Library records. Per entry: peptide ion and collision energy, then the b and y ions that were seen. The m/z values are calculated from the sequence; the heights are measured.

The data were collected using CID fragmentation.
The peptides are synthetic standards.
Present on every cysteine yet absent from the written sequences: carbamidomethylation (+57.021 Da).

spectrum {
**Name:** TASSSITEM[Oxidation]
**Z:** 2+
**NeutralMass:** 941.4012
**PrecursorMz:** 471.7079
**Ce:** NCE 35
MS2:
396.144:999 = y3 | 547.272:684 = b6 | 166.053:329 = y1 | 777.362:301 = b8 | 648.320:150 = b7 | 295.096:137 = y2 | 173.092:110 = b2 | 770.324:110 = y7 |
509.228:82 = y4 | 434.188:55 = b5 | 596.260:55 = y5 | 683.292:41 = y6 | 260.124:27 = b3 | 347.156:27 = b4
}

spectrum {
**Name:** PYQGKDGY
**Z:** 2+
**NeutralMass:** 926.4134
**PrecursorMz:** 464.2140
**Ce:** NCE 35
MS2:
539.246:999 = y5 | 667.305:970 = y6 | 261.123:828 = b2 | 389.182:542 = b3 | 830.368:457 = y7 | 446.203:185 = b4 | 182.081:157 = y1 | 415.688:128 = y7++ |
746.347:114 = b7 | 373.677:100 = b7++ | 574.298:100 = b5 | 482.225:86 = y4 | 689.325:86 = b6 | 239.103:71 = y2 | 345.166:71 = b6++ | 354.130:57 = y3 |
270.127:29 = y5++ | 334.156:29 = y6++
}

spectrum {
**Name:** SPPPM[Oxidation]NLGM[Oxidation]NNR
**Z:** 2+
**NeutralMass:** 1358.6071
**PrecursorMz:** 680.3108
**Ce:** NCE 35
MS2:
588.268:999 = y10++ | 1175.530:150 = y10 | 636.795:80 = y11++ | 1078.477:50 = y9 | 607.262:40 = y5 | 539.742:20 = y9++ | 282.145:10 = b3 | 640.276:10 = b6 |
753.360:10 = b7
}

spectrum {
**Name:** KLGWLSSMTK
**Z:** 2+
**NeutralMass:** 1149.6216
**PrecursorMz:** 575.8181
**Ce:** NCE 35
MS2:
909.450:999 = y8 | 553.265:789 = y5 | 666.349:579 = y6 | 1022.534:368 = y9 | 242.186:263 = b2 | 485.287:263 = b4 | 248.160:210 = y2 | 466.233:158 = y4 |
598.371:158 = b5 | 299.208:105 = b3 | 502.765:105 = b9++ | 511.771:105 = y9++ | 685.403:105 = b6 | 852.428:105 = y7 | 903.476:105 = b8 | 1004.523:105 = b9 |
379.201:53 = y3 | 452.241:53 = b8++ | 772.435:53 = b7
}

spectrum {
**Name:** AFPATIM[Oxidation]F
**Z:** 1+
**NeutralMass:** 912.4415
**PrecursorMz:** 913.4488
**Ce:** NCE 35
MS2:
695.343:999 = y6 | 601.334:559 = b6 | 748.370:460 = b7 | 426.206:110 = y3 | 313.122:80 = y2 | 488.250:70 = b5 | 387.203:40 = b4 | 316.166:30 = b3 |
527.253:30 = y4
}

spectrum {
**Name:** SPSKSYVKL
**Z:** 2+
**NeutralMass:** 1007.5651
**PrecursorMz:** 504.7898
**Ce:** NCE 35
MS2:
749.383:999 = b7 | 439.243:679 = b8++ | 487.251:430 = b5 | 412.747:320 = y7++ | 461.274:270 = y8++ | 260.197:240 = y2 | 609.361:160 = y5 | 824.488:150 = y7 |
400.219:90 = b4 | 737.456:90 = y6 | 185.092:80 = b2 | 650.314:60 = b6 | 877.478:60 = b8 | 522.329:40 = y4 | 359.265:30 = y3 | 244.129:20 = b5++ |
272.124:20 = b3 | 375.195:20 = b7++ | 305.184:10 = y5++ | 369.231:10 = y6++
}

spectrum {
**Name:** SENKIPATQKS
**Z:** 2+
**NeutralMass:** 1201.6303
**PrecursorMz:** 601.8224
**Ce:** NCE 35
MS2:
631.341:999 = y6 | 459.220:324 = b4 | 572.304:243 = b5 | 744.425:243 = y7 | 493.785:135 = y9++ | 558.306:135 = y10++ | 969.500:81 = b9 | 234.145:54 = y2 |
331.125:54 = b3 | 463.251:54 = y4 | 534.288:54 = y5 | 841.441:54 = b8
}

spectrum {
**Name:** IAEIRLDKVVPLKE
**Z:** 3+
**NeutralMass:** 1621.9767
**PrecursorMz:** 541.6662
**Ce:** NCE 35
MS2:
755.454:999 = y13++ | 738.469:646 = b13++ | 486.292:529 = y4 | 719.935:529 = y12++ | 674.422:411 = b12++ | 655.414:294 = y11++ | 519.819:235 = b9++ | 569.353:235 = b10++ |
585.361:235 = y5 | 811.467:176 = b7 | 185.128:118 = b2 | 406.766:118 = y7++ | 427.255:118 = b4 | 464.279:118 = y8++ | 470.285:118 = b8++ | 520.821:118 = y9++ |
684.429:118 = y6 | 812.524:118 = y7 | 276.155:59 = y2 | 696.440:59 = b6 | 939.562:59 = b8
}